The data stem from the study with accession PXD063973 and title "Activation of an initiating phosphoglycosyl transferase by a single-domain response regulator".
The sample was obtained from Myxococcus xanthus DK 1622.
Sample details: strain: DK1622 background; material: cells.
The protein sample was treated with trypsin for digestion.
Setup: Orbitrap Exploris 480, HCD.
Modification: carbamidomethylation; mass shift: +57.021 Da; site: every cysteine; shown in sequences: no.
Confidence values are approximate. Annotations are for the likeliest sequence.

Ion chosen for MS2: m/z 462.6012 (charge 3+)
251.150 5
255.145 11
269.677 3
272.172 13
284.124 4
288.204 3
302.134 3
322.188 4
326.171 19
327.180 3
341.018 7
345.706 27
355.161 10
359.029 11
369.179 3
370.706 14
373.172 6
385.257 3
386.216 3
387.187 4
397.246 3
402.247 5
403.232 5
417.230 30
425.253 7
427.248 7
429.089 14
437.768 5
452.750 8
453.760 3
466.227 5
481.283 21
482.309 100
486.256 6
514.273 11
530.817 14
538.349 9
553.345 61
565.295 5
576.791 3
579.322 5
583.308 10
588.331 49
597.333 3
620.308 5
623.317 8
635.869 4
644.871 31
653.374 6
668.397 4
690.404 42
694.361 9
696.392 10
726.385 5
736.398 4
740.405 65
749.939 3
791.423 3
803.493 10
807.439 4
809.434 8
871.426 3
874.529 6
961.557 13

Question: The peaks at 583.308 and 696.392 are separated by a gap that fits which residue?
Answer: With a residue mass of 113.084, leucine or isoleucine (L/I) matches the gap of 113.084.

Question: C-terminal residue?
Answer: Arginine [R].

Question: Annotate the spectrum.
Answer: 272.17 y2 | 385.26 y3 | 482.31 y4 | 553.35 y5 | 690.40 y6 | 345.71 y6++ | 803.49 y7 | 402.25 y7++ | 874.53 y8 | 437.77 y8++ | 961.56 y9 | 481.28 y9++ | 530.82 y10++ | 588.33 y11++ | 644.87 y12++ | 326.17 b3 | 583.31 b6 | 696.39 b7 | 417.23 b8++ | 452.75 b9++ | 255.15 y2-NH3 | 579.32 y11-H2O++ | 635.87 y12-H2O++ | 565.30 b6-H2O | 597.33 b12-H2O++ | 668.40 a7 | 251.15 internal LH | 284.12 internal DVS-H2O | 302.13 internal DVS | 322.19 internal ALH | 373.17 internal DVSA

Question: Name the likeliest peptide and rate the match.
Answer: PLDVSALHAPLPR (prob. 0.99)

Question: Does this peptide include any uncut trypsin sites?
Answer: None present.